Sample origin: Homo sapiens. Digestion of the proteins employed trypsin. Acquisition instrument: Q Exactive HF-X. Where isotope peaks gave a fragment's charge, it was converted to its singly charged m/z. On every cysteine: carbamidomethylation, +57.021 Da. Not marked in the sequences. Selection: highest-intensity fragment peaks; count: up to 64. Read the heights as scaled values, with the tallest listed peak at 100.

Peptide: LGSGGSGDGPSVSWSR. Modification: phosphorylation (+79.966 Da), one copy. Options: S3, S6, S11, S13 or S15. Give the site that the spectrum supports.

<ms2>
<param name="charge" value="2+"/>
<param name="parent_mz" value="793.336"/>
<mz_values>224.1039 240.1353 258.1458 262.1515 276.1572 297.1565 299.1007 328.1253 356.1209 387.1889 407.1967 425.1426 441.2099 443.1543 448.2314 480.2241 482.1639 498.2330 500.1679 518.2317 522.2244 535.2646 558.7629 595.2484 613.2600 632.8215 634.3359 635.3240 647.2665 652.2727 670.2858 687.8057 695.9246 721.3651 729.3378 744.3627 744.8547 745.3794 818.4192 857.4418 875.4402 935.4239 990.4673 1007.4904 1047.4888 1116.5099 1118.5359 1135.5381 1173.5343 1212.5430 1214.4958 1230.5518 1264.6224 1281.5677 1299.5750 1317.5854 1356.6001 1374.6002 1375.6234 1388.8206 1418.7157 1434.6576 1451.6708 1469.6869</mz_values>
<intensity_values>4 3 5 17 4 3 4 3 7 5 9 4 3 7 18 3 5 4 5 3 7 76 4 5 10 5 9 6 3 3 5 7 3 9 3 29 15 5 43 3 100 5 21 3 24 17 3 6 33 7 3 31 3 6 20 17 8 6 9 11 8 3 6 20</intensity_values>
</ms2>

Checked against b3 at 258.1458 and y11 at 1214.4958: S6 fits, no fit for S3. Evidence: y7 at 818.4192, y8 at 875.4402 and y10 at 1047.4888. Fits S6. Does not fit S11. The fragment evidence, y4 at 535.2646, y7 at 818.4192 and y8 at 875.4402, agrees with S6 but not with S13. The site of modification is S6; the peptide is LGSGGS[+79.9663]GDGPSVSWSR.

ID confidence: confident, 99%
Fragment annotation: 240.1353 -> b3-18, 258.1458 -> b3, 262.1515 -> y2, 297.1565 -> b4-18, 441.2099 -> b6-98, 448.2314 -> y3, 498.2330 -> b7-98, 535.2646 -> y4, 558.7629 -> y11-98^2, 613.2600 -> b8-98, 634.3359 -> y5, 670.2858 -> b9-98, 687.8057 -> y15-98^2, 721.3651 -> y6, 818.4192 -> y7, 875.4402 -> y8, 990.4673 -> y9, 1047.4888 -> y10, 1116.5099 -> y11-98, 1173.5343 -> y12-98, 1214.4958 -> y11, 1230.5518 -> y13-98, 1317.5854 -> y14-98, 1374.6002 -> y15-98